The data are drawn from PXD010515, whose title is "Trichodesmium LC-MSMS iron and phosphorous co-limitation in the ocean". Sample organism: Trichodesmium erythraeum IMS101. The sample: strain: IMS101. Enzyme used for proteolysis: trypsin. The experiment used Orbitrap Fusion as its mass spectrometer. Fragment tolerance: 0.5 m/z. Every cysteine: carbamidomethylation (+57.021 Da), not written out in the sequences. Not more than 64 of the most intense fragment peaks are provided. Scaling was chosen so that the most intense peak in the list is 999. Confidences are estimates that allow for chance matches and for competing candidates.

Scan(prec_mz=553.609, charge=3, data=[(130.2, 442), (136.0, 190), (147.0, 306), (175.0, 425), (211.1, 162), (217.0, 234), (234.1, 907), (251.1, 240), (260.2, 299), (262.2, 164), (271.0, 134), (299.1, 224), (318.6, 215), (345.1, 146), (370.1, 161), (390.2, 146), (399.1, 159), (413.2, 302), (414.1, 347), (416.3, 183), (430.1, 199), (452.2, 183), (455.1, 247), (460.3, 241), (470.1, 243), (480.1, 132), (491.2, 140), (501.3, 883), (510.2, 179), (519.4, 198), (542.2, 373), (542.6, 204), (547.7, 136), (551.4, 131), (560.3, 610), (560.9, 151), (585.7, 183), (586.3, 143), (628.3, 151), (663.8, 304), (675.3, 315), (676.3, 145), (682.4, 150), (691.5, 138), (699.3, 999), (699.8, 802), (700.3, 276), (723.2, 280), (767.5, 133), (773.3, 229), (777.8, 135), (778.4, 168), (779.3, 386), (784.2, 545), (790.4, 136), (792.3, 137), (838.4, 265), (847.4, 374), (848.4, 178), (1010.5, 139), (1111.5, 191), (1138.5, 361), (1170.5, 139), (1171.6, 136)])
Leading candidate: NFARPPEGN(+0.98)DTAQIK (confidence 85%); or NFARPPEGNDTAQ(+0.98)IK (confidence 10%)
The fragments leave the site open.
Modified residues: deamidation on N9; Formula: C71H111N21O25; Explained intensity: 32%; Backbone bonds with an ion: 10 of 14; Precursor neutral mass: 1657.805 Da; Residues whose order the peaks leave open: N1-F2, P6-E7, T11-Q13
Explained peaks under the best match: y1 147.0; a2 234.1; y2 260.2; b2 262.2; parent-18^3 547.7; y5 560.3; y11^2 585.7; b5 586.3; y12^2 663.8; y6 675.3; y6+i 676.3; y13^2 699.3; y14^2 or y7-17 773.3; y7 790.4; y8 847.4; y8+i 848.4; y11 1170.5